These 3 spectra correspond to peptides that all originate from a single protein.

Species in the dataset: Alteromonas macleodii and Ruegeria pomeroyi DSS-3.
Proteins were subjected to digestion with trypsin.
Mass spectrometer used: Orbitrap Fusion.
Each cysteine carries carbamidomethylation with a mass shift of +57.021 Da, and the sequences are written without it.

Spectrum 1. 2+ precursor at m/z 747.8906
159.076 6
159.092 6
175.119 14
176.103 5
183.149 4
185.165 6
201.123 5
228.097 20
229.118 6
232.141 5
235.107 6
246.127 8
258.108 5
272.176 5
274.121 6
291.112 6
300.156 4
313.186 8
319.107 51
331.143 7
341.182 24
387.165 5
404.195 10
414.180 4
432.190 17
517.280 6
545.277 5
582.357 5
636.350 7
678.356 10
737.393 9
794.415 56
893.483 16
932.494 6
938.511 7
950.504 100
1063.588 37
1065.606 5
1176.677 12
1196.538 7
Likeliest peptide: TGCLIGVGTGSFLGR - 99%
Assigned peaks: y1 = 175.119, y2 = 232.141, y6 = 636.350, y7 = 737.393, y8 = 794.415, y9 = 893.483, y10 = 950.504, y11 = 1063.588, y12 = 1176.677, b2 = 159.076, b3 = 319.107, b4 = 432.190, b5 = 545.277, y10-H2O = 932.494, b4-H2O = 414.180, a3 = 291.112, a4 = 404.195, a5 = 517.280, internal SF = 235.107, internal CL-CO = 246.127, internal CL = 274.121, internal GCL = 331.143

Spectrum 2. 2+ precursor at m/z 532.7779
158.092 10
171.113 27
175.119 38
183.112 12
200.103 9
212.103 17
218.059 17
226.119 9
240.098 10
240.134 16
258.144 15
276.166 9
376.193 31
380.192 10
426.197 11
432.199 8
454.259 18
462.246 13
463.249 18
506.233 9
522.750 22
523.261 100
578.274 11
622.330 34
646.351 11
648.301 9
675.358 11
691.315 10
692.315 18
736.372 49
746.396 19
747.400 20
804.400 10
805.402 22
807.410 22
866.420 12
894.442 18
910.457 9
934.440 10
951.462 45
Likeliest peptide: LGSANVFSNR - 99%
Assigned peaks: y1 = 175.119, y3 = 376.193, y4 = 523.261, y5 = 622.330, y6 = 736.372, y7 = 807.410, y8 = 894.442, y9 = 951.462, b2 = 171.113, b3 = 258.144, y1-NH3 = 158.092, y4-NH3 = 506.233, y9-NH3 = 934.440, b3-H2O = 240.134, b5-NH3 = 426.197

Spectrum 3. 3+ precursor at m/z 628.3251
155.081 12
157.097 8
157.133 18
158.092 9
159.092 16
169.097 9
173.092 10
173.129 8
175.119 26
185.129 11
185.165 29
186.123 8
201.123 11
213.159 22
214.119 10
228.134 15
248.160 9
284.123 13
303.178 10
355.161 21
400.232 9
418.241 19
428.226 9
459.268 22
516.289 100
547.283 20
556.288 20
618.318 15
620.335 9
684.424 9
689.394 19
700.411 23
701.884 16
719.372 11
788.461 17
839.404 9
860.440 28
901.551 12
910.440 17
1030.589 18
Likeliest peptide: ALGWQPGEAICALGGVAGR - 99%
Assigned peaks: y1 = 175.119, y3 = 303.178, y5 = 459.268, y6 = 516.289, y8 = 700.411, y9 = 860.440, b2 = 185.129, b4 = 428.226, b5 = 556.288, b8 = 839.404, b9 = 910.440, y1-NH3 = 158.092, y15-H2O(2+) = 719.372, a2 = 157.133, a4 = 400.232, internal PG = 155.081, internal GGV = 214.119, internal LGG = 228.134, internal PGE = 284.123, internal PGEA = 355.161, W immonium = 159.092
Looks chimeric with: GVINVGDSIEIVGIRDTK, charge 3, m/z 629.02; its peaks: b2 = 157.097, y2 = 248.160, y6 = 689.394, y7 = 788.461, y8 = 901.551, y9 = 1030.589

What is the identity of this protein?
BadF/BadG/BcrA/BcrD ATPase family protein (SPO1841, Q5LSC7, Ruegeria pomeroyi).

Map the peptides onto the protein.
LGSANVFSNR (34-43), TGCLIGVGTGSFLGR (116-130), ALGWQPGEAICALGGVAGR (238-256).

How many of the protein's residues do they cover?
Out of 296 residues, 44; that is 15%.